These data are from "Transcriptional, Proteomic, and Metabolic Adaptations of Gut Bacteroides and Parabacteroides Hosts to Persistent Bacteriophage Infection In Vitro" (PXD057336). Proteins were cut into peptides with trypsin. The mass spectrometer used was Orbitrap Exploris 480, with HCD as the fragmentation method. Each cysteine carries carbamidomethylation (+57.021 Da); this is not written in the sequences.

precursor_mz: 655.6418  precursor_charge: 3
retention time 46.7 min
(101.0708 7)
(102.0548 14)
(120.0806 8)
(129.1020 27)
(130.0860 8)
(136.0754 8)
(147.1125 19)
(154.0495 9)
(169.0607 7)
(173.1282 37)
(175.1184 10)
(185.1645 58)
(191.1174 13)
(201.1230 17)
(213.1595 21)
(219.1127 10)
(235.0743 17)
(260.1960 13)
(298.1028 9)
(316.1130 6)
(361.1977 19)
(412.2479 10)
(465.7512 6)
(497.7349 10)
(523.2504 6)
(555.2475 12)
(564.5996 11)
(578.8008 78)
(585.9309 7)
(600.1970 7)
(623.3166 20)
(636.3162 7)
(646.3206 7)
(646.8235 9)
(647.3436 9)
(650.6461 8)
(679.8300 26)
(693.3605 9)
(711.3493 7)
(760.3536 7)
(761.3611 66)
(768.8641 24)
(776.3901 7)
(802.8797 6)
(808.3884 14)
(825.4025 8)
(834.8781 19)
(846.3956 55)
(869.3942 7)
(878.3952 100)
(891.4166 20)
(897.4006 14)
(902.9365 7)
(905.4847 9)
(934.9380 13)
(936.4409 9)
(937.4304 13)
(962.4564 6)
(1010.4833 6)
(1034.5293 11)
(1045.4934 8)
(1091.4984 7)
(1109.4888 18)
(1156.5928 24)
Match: EGELN(+0.98)DKQLEDGMTEKK
Confidence: 90%
Not ruled out: none found
Modified residues: deamidation on N5
Theoretical neutral mass: 1963.9045 Da
Explained intensity: 19%
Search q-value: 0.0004
Measured neutral mass: 1963.904 Da
Peaks accounted for: Imm-Q at 101.0708; a(1) at 102.0548; y(1)-H2O at 129.1020; y(1)-NH3 at 130.0860; y(1) at 147.1125; b(2)-H2O at 169.0607; b(3)-H2O at 298.1028; b(3) at 316.1130; y(6) at 693.3605; y(12)++ at 711.3493; y(13)-NH3++ at 760.3536; y(13)++ at 768.8641; y(7) at 808.3884; y(14)++ at 825.4025; b(8)-H2O at 897.4006; y(8) at 937.4304; b(9)-H2O at 1010.4833